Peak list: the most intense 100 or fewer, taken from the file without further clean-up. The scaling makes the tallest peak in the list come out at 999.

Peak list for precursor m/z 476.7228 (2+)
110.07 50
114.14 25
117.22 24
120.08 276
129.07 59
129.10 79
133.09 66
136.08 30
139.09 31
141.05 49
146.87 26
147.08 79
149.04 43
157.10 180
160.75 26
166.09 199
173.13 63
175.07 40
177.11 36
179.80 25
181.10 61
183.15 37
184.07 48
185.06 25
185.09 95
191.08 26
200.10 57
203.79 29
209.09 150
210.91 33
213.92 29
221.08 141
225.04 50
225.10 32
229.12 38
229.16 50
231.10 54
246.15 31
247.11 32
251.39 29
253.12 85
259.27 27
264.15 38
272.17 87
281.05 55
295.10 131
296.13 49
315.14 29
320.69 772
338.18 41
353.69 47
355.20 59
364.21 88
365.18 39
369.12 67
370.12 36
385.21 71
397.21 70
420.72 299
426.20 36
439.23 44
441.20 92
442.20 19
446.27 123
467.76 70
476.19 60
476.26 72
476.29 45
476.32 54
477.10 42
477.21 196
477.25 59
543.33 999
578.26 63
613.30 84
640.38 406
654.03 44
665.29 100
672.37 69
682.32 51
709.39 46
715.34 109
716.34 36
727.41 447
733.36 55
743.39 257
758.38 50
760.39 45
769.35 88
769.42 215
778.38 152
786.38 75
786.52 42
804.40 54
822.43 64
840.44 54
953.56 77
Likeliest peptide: SSLSHTSSF (confident)
Mods: none | Elemental formula: C40H61N11O16 | Intensity explained: 15% | Backbone bonds with an ion: 7 of 8 | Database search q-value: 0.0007 | Protein: Zinc finger protein 40 (HIVEP1, P15822) | Residues: 1310-1318 | Stretches of unproven order: none
Peak annotations: {"110.07": "immonium H", "120.08": "immonium F", "147.08": "a2", "166.09": "y1", "175.07": "b2", "253.12": "y2", "441.20": "y4", "442.20": "y4 13C", "578.26": "y5", "613.30": "b6", "665.29": "y6", "682.32": "b7-H2O", "769.35": "b8-H2O", "778.38": "y7"}
Apparently also in the isolation window: EPSPPSRAL (2+), giving y4 446.27, y5 543.33, y6 640.38, y7 727.41

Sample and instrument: Origin (species): Homo sapiens. Sample conditions: material: primary tumor tissue (colon); clinical group: colorectal adenocarcinoma; extract: HLA class I peptides (W6/32 immunoprecipitation). No protease was used to prepare these peptides. Acquisition instrument: Orbitrap Ascend.